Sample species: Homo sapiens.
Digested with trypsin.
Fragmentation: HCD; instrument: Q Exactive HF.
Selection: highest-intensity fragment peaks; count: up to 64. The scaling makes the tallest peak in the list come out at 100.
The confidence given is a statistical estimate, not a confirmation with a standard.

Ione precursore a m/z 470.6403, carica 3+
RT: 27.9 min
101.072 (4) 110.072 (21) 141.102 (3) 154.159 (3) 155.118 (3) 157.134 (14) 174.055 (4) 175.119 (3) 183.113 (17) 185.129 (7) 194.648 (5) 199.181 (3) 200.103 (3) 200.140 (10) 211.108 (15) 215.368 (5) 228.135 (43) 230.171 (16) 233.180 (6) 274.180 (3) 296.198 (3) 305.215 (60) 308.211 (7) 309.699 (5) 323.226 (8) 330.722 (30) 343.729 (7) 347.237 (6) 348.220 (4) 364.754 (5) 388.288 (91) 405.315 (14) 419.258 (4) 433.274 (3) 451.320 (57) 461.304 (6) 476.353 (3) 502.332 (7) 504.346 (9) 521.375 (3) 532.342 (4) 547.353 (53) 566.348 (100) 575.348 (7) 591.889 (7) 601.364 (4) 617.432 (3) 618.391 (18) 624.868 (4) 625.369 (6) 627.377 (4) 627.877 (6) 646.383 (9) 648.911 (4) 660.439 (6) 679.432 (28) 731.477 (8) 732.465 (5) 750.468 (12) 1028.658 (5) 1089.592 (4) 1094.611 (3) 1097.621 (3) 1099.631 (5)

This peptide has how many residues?
Number of residues: 7.

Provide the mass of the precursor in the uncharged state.
1408.899 Da, the result of (m/z minus 1.00728) times 3.

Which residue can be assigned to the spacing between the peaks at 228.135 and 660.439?
Gap: 432.304 | Match: lysine (K) with a TMTpro tag | Residue mass: 432.302

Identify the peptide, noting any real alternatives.
INK[+304.2071]ALDK[+304.2071]
Confidence in the match: almost certain

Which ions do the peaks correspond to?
[(451.320, "y1"), (566.348, "y2"), (679.432, "y3"), (750.468, "y4"), (591.889, "y5(2+)"), (648.911, "y6(2+)"), (228.135, "b2"), (660.439, "b3"), (330.722, "b3(2+)"), (731.477, "b4"), (732.465, "y4-18"), (211.108, "b2-17"), (200.140, "a2"), (617.432, "int. K[+304.2071]AL"), (618.391, "int. NK[+304.2071]A"), (305.215, "whole tag")]

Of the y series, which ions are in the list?
y1, y2, y3, y4, y5 and y6.

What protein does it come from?
Myosin-9 (MYH9, P35579), residues 433 to 439.

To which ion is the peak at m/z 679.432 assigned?
You are looking at y3 at m/z 679.432, which corresponds to the last 3 residues (LDK), charge 1+.

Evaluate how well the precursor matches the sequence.
The computed m/z is 470.6372; the error is therefore +6.5 ppm.